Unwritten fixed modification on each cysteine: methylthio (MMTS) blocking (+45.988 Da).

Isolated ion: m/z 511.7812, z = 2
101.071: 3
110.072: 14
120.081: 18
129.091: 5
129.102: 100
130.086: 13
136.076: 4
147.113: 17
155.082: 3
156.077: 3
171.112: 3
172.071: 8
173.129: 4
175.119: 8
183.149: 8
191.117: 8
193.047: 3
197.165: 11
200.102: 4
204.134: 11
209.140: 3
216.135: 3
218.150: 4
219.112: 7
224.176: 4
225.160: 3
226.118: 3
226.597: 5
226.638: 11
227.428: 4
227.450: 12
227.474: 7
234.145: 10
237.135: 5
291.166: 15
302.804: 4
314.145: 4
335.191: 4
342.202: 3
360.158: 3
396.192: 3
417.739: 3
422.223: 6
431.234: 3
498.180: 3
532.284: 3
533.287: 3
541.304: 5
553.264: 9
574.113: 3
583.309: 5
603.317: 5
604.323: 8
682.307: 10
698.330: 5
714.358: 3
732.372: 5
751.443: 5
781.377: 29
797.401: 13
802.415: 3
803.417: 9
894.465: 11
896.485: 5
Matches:
1) KIVEMSTSK | 0.99
PTMs: none; Calculated mass: 1021.5478 Da; Explained intensity: 44%; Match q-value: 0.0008; Measured neutral mass: 1021.548 Da; Order not fixed by the main ion series: none
Peak identities: y1-18 (129.102), y1-17 (130.086), y1 (147.113), y2-18 (216.135), b2-18 (224.176), b2-17 (225.160), y2 (234.145), y3 (335.191), int. IVE (342.202), int. VEM (360.158), y4 (422.223), y5 (553.264), y6 (682.307), y7 (781.377), y8 (894.465)

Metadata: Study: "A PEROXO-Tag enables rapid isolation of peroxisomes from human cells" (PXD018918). Source species: Homo sapiens. Recorded for this sample: strain: HEK293T; material: whole-cell lysate; extract: none (whole-cell digest); pool: Control-PEROXO and HA-PEROXO cells combined, high pH fractionated. Digestion of the proteins employed trypsin. Instrument for these spectra: Q Exactive HF-X.